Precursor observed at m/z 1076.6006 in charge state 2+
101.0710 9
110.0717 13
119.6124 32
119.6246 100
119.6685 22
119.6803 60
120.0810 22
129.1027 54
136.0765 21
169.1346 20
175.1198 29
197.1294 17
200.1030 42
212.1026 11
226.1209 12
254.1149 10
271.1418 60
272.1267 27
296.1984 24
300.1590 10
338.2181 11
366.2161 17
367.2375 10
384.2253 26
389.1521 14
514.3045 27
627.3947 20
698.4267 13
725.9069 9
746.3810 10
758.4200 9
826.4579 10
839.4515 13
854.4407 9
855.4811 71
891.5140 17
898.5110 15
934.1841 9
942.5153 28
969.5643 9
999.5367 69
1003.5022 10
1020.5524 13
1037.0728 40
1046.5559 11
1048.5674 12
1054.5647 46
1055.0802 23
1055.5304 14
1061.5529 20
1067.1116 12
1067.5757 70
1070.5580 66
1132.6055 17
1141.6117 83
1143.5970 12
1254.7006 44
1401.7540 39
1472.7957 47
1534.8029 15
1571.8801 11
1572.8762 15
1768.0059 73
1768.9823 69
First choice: no reliable match
Observed mass: 2151.187 Da

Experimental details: Organisms in this study: Nitratidesulfovibrio vulgaris str. Hildenborough and Methanococcus maripaludis S2. The sample: treatment: monoculture; material: whole cells; medium: CCMA medium, anaerobic, 37 °C; time: stationary phase. Protease for the digest: trypsin. The instrument was Orbitrap Exploris 480, and the fragmentation method was HCD.